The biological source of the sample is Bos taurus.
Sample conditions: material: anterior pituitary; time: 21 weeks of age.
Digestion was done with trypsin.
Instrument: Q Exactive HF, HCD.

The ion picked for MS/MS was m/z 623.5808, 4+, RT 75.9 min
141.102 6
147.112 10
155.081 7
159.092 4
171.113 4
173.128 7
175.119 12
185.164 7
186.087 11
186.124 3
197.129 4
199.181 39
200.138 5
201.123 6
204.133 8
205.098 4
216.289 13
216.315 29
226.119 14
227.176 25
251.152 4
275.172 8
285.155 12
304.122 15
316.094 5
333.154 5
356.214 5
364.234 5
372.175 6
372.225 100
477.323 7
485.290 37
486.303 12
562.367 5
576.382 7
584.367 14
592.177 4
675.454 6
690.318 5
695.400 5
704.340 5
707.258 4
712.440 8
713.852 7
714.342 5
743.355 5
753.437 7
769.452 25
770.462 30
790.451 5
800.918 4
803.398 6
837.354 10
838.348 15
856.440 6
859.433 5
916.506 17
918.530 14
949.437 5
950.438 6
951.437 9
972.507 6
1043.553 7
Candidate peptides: {"LLHLVVENFPSYRDVTQFEGK": "90%"}
PTMs: none
Molecular formula: C115H175N29O33
Precursor mass error: +1.4 ppm
Explained intensity: 19%
Backbone bonds with an ion: 9 of 20
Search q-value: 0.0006
Protein's organism: Bos taurus
Explained peaks: 147.112 is y1, 186.124 is y2-H2O, 199.181 is a2, 204.133 is y2, 227.176 is b2, 364.234 is b3, 477.323 is b4, 576.382 is b5, 675.454 is b6, 713.852 is y12²⁺, 918.530 is b8
Probably co-isolated: LLEGM(+15.99)EM(+15.99)IFGQVIPGAK, 3+, precursor 622.32. Ions: 275.172 is y3, 356.214 is b3, 372.225 is y4, 769.452 is y8, 949.437 is b8